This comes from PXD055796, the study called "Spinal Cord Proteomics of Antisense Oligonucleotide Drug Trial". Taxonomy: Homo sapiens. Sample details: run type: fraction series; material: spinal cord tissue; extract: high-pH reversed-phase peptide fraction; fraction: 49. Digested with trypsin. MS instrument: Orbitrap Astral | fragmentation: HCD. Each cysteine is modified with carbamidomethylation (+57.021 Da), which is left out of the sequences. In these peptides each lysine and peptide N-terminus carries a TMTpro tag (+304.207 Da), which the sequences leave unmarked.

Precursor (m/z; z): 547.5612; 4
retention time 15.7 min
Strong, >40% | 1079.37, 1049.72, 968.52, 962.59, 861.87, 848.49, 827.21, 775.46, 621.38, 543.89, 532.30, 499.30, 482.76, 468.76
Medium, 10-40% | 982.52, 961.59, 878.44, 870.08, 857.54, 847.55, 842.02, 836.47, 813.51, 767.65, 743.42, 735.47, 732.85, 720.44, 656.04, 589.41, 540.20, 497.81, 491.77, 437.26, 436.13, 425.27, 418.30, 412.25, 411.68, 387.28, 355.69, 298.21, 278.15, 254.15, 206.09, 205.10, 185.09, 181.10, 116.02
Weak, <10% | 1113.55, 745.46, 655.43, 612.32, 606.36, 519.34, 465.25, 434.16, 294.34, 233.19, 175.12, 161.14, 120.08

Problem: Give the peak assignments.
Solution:
| m/z | ion |
|---|---|
| 175.12 | y1 |
| 437.26 | y3 |
| 482.76 | b7-H2O(2+) |
| 491.77 | b7(2+) |
| 499.30 | b2 |
| 621.38 | y5 |
| 836.47 | y15-NH3(2+) |
| 847.55 | y7 |
| 961.59 | y8 |
| 982.52 | b7 |
| 1113.55 | b8 |

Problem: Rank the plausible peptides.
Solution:
* GHPDVATMLNILALVYR (prob. 0.99)

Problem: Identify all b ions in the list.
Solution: b2, b7 and b8.